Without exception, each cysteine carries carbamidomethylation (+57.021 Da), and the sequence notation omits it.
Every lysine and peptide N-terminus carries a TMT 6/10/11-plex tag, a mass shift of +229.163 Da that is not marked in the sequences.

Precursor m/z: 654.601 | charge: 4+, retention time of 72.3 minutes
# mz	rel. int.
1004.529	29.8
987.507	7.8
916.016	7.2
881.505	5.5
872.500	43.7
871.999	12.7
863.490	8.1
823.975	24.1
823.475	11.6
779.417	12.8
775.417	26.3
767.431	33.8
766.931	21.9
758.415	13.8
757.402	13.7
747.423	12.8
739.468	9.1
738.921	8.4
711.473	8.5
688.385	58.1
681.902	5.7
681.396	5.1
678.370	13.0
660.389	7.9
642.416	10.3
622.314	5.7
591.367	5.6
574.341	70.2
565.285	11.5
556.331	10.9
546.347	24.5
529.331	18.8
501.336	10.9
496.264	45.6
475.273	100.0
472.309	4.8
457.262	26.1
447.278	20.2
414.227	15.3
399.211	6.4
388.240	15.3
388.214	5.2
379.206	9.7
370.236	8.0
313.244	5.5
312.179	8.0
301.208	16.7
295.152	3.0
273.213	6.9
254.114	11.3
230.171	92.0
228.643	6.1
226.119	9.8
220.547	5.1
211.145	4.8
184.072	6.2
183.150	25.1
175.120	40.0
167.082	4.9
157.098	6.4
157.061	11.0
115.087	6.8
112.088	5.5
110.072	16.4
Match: ASSVNSPLGNKPQTLS(ph)PSHR 0.99
Bonds covered: 10 of 19; Source protein: Zinc finger C2HC domain-containing protein 1A (Zc2hc1a, Q8BJH1); Residues whose order the peaks leave open: P7-S16
Assignments: 175.120 -> y1 | 312.179 -> y2 | 399.211 -> y3 | 496.264 -> y4 | 301.208 -> b1 | 388.240 -> b2 | 475.273 -> b3 | 574.341 -> b4 | 688.385 -> b5 | 775.417 -> b6 | 295.152 -> y2-NH3 | 565.285 -> y5-H3PO4 | 678.370 -> y6-H3PO4 | 779.417 -> y7-H3PO4 | 1004.529 -> y9-H3PO4 | 681.396 -> y10-H3PO4 2+ | 766.931 -> y12-H3PO4 2+ | 823.475 -> y13-H3PO4 2+ | 871.999 -> y14-H3PO4 2+ | 457.262 -> b3-H2O | 556.331 -> b4-H2O | 757.402 -> b6-H2O | 273.213 -> a1 | 447.278 -> a3 | 546.347 -> a4 | 660.389 -> a5 | 747.423 -> a6 | 183.150 -> int. PL-CO | 211.145 -> int. PL | 226.119 -> int. PQ | 472.309 -> int. NK | 529.331 -> int. GNK | 642.416 -> int. LGNK | 739.468 -> int. PLGNK | 110.072 -> H immonium | 112.088 -> R-NH3 immonium | 230.171 -> whole tag | 681.902 -> y10-H3PO4 2+ isotope | 767.431 -> y12-H3PO4 2+ isotope

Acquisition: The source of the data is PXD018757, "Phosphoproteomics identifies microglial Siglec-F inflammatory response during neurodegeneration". The origin of the sample is Mus musculus. Conditions of this sample: method: TMT labelled, phosphopeptide enrichment, LC-MS/MS. The digest was prepared with trypsin. Fragmentation = HCD.